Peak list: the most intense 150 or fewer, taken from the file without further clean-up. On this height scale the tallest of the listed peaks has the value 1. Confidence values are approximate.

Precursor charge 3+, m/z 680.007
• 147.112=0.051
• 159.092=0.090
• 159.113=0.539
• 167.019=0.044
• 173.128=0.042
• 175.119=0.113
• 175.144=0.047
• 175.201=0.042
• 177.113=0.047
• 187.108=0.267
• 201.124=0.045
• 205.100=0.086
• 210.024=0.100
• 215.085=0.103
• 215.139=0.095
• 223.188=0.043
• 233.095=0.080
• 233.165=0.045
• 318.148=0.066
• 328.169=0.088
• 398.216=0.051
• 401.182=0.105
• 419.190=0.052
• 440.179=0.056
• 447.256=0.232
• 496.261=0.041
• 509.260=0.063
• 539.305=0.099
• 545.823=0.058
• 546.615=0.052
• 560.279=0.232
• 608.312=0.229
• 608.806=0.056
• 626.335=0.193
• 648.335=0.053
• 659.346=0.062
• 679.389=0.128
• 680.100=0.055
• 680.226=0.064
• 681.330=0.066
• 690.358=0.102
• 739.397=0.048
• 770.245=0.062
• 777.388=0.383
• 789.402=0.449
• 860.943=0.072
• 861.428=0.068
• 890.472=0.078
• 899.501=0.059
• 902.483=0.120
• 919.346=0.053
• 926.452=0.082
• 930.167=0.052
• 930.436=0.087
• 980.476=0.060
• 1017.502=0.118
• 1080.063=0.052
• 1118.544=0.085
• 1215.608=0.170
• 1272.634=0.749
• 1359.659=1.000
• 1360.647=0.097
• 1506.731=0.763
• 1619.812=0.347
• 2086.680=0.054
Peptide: SVMTLFSGPTDIYSHQVR
ID confidence: 99%
Elemental formula: C90H140N24O28S
Calculated mass: 2036.9990 Da
Explained intensity: 66%
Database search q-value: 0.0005
Measured neutral mass: 2036.999 Da
Residues the ladder does not order: S1-V2, H15-V17
Matched peaks: 159.113 a2 | 175.119 y1 | 187.108 b2 | 205.100 MT-CO internal | 215.085 MT-H2O internal | 215.139 TL internal | 233.095 MT internal | 318.148 b3 | 401.182 b4-H2O | 419.190 b4 | 509.260 y8^2 | 539.305 y4 | 608.312 y10^2 | 626.335 y5 | 789.402 y6 | 860.943 y15^2 | 902.483 y7 | 926.452 y16^2 | 1017.502 y8 | 1118.544 y9 | 1215.608 y10 | 1272.634 y11 | 1359.659 y12 | 1506.731 y13 | 1619.812 y14

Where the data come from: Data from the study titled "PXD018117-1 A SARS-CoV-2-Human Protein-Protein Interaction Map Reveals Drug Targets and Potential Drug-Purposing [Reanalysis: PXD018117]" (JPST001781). Protease: trypsin. Recorded on Q Exactive Plus.